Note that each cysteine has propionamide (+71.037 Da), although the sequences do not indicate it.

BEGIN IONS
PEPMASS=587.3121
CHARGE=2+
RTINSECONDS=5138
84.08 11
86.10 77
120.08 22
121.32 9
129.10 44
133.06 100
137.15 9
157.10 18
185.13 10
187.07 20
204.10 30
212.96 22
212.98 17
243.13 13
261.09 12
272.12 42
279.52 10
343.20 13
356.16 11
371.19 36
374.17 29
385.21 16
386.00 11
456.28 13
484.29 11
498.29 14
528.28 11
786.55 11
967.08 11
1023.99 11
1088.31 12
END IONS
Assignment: GVDVIIEMLAN (almost certain)
Modified residues: none
Precursor error: -1.2 ppm
Explained intensity: 67%
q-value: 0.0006
Source protein: Zeta-crystallin (CRYZ, O97764)
Protein's organism: Bos taurus
Neutral mass: 1172.610 Da
Termini: one end was not made by the enzyme
Order not fixed by the main ion series: G1-V2, I5-L9
Assignments:
  133.06 y1
  204.10 y2
  157.10 b2
  272.12 b3
  371.19 b4
  187.07 y2-NH3
  129.10 a2
  343.20 a4
  185.13 internal-LA
  243.13 internal-IE
  261.09 internal-EM
  356.16 internal-IEM-H2O
  374.17 internal-IEM
  86.10 L/I immonium

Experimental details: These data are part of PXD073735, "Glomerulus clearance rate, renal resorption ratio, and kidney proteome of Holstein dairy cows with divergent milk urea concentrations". Species sampled: Bos taurus. Sample details: strain: German Holstein; material: kidney cortex and medulla; medium: total mixed ration, 15% crude protein. Peptides were produced with trypsin as the protease. Instrument of acquisition: Q Exactive HF.